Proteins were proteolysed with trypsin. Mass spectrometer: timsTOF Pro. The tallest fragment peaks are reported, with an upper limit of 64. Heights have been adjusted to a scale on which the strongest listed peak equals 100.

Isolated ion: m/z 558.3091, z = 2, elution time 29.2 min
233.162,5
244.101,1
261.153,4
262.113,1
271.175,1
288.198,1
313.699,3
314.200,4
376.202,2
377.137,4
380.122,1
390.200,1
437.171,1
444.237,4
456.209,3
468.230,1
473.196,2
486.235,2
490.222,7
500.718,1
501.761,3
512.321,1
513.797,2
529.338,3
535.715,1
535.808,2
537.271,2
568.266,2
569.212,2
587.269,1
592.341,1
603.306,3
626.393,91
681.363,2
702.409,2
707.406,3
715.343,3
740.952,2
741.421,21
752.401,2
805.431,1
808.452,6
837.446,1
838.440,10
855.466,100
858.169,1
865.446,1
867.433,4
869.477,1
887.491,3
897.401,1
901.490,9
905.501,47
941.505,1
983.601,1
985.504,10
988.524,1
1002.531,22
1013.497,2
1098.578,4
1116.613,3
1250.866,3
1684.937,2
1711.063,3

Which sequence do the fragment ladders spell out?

Taking the precursor at m/z 558.3091 with its charge of 2+, we get a neutral mass of 1114.604 Da.

Reading the y ions from the C-terminus, with water plus a proton (19.018) as the start:
y2 288.198: +269.180 = a mass that would fit L/I + R
y4 529.338: +241.140 = a mass that would fit L/I + Q
y5 626.393: +97.055 = P
y6 741.421: +115.028 = D
y7 855.466: +114.045 = N
y8 1002.531: +147.065 = F
Remainder from the last y ion to MH+: 113.08 = L/I

b ions read from the N-terminal end; the starting point is a proton (1.007):
b2 261.153: +260.146 = a mass that would fit F + L/I
b4 490.222: +229.069 = a mass that would fit D + N
b5 587.269: +97.047 = P
b6 715.343: +128.074 = Q
b8 941.505: +226.162 = perhaps L/I + L/I
From the final b ion to the full peptide (MH+, water subtracted): 156.10 = R

Joining the ladders at b 715.343 and y 288.198: 113.08 = L/I
Joining the ladders at b 941.505 and y 288.198: 113.08 = L/I

LFNDPQLLR matches; calculated mass 1114.613 Da. Note that the steps do not separate L from I.

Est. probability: 99%
Peaks accounted for: y2 288.198; y4 529.338; y5 626.393; y5(2+) 313.699; y6 741.421; y7 855.466; y8 1002.531; y8(2+) 501.761; b2 261.153; b4 490.222; b5 587.269; b6 715.343; b8 941.505; y2-NH3 271.175; y4-NH3 512.321; y7-H2O 837.446; y7-NH3 838.440; y8-NH3 985.504; b4-NH3 473.196; a2 233.162